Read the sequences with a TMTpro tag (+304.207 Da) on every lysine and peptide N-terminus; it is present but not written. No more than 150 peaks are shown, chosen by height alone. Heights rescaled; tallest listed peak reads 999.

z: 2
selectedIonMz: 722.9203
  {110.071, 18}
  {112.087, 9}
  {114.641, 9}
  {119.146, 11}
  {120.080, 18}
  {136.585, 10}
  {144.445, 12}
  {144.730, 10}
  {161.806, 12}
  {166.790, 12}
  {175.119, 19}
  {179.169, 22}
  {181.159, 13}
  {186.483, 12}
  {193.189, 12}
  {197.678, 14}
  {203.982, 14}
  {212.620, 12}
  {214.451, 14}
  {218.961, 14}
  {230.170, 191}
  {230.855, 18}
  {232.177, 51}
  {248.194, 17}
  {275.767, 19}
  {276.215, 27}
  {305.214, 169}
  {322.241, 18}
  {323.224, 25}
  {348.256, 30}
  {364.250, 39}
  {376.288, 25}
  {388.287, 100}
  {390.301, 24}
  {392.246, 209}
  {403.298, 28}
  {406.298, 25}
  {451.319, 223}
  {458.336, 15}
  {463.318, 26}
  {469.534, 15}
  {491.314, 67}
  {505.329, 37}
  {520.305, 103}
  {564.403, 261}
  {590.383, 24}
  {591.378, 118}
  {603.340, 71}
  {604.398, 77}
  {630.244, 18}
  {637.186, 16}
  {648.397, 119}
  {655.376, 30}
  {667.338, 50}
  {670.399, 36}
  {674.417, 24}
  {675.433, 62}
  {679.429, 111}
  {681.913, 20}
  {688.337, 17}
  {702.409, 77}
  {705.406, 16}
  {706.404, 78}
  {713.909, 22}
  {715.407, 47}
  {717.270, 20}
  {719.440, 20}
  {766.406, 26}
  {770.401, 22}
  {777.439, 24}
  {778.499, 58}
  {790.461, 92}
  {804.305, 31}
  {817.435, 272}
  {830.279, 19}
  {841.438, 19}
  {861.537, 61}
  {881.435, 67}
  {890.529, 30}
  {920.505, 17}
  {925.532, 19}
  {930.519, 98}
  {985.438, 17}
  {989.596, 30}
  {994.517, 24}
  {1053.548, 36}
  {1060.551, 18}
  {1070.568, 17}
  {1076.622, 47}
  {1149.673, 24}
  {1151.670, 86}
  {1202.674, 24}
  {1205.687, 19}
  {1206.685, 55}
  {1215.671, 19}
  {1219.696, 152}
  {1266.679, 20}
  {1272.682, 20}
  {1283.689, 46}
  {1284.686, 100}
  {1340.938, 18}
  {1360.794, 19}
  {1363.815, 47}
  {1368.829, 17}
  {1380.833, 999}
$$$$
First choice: SQM[Oxidation]VDLK
How sure: very high
Formula: C50[13C]14H111N11[15N]4O19S
Precursor mass error: +0.6 ppm
Bond coverage: 6 of 6
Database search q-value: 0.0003
From protein: F-box only protein 6 (Fbxo6, Q9QZN4)
Organism: Mus musculus
Order not fixed by the main ion series: none
Identified fragments:
ion	m/z
b5-64	817.435
y2	564.403
y1	451.319
b1	392.246
tag ion	305.214
y3	679.429
b2	520.305
b6-64	930.519
b4-64	702.409
b3-64	603.340
b5	881.435
y5-64	861.537
y4	778.499
b3	667.338
a1	364.250
y6-64	989.596
b4	766.406
b6	994.517
p-18^2	713.909
y5	925.532

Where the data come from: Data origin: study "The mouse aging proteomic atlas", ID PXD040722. Sample from Mus musculus. Recorded for this sample: strain: C57BL/6J; genotype: wild type; mixed in run: ages 6, 15, 24 and 30 months. Cleaved with trypsin. Spectrometer: Orbitrap Fusion Lumos.